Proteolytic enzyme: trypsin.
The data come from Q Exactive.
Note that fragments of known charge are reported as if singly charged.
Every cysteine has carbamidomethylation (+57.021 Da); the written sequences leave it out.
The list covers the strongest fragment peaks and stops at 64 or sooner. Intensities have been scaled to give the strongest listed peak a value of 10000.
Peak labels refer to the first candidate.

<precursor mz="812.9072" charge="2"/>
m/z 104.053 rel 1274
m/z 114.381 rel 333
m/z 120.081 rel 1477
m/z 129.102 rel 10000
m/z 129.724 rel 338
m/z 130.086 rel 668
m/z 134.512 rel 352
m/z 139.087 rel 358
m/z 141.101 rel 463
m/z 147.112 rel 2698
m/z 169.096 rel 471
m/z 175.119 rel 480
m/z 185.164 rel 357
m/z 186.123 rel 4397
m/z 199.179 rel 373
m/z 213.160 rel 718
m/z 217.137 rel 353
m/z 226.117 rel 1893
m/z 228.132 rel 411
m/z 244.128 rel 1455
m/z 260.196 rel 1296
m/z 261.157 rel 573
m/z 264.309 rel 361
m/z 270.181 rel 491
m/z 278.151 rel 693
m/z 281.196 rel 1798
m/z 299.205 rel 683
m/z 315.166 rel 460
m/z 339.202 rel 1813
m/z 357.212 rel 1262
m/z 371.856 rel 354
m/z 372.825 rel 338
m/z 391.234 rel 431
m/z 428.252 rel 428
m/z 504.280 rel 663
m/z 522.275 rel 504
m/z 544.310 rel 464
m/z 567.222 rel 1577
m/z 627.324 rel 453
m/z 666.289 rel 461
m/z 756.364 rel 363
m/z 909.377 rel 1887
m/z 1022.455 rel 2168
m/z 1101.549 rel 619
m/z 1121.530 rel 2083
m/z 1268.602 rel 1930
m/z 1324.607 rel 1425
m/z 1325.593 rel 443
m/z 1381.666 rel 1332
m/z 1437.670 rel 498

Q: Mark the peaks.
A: y1 +K = 147.112, y2 +M = 278.151, y4 +CE = 567.222, y5 +V = 666.289, y7 +NE = 909.377, y8 +I = 1022.455, y9 +V = 1121.530, y10 +F = 1268.602, y11 +L = 1381.666, b2 +DK = 244.128, b3 +L = 357.212, b4 +F = 504.280, y1-H2O = 129.102, y1-NH3 = 130.086, b2-H2O = 226.117, b3-H2O = 339.202, int. VI-CO = 185.164, int. VI = 213.160, int. IN = 228.132, int. LF = 261.157, immonium M = 104.053, immonium F = 120.081

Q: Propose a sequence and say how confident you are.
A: DKLFVINEVCEMK
Estimated probability: 0.99